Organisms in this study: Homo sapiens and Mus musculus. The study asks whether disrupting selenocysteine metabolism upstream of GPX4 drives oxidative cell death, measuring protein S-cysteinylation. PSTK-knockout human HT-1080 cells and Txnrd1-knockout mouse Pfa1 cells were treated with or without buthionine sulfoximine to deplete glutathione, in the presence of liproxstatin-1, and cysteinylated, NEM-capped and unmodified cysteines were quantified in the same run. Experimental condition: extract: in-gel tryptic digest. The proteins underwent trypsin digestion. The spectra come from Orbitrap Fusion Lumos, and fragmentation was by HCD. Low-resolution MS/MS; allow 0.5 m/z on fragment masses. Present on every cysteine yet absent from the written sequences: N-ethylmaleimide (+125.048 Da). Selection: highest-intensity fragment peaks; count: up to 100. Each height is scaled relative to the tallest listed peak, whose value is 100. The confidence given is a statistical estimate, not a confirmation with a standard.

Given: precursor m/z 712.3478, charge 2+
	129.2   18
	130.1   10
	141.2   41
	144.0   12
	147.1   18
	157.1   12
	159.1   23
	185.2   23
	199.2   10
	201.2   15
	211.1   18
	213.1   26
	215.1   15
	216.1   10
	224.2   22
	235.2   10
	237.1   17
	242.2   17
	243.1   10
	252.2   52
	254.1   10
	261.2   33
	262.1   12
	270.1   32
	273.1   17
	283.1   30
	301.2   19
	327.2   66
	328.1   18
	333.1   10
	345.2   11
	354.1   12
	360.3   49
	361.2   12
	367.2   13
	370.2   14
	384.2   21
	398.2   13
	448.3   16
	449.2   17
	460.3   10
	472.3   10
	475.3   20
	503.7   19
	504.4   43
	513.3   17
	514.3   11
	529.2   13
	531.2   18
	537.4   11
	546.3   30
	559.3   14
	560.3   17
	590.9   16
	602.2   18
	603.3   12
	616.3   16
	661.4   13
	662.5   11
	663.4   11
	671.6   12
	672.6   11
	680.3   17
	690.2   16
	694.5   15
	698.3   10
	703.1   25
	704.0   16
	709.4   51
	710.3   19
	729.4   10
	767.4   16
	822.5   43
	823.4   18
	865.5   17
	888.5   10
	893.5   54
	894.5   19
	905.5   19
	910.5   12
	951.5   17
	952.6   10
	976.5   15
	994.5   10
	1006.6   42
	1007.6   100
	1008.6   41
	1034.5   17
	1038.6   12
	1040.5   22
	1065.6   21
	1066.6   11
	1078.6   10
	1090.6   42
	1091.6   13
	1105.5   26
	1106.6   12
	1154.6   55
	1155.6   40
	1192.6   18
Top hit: (ac)-VQNM(ox)ALYADVGGK
Match confidence: 55%
Runners-up: none of these, 45%
Peak annotations:
| m/z | ion |
|---|---|
| 147.1 | y1 |
| 261.2 | y3 |
| 360.3 | y4 |
| 475.3 | y5 |
| 546.3 | y6 |
| 709.4 | y7 |
| 822.5 | y8 |
| 893.5 | y9 |
| 1040.5 | y10 |
| 1154.6 | y11 |
| 270.1 | b2 |
| 384.2 | b3 |
| 531.2 | b4 |
| 602.2 | b5 |
| 129.2 | y1-H2O |
| 252.2 | b2-H2O |
| 367.2 | b3-NH3 |
| 513.3 | b4-H2O |
| 698.3 | b6-NH3 |
| 242.2 | a2 |
| 361.2 | y4 isotope |
| 710.3 | y7 isotope |
| 823.4 | y8 isotope |
| 894.5 | y9 isotope |
| 1155.6 | y11 isotope |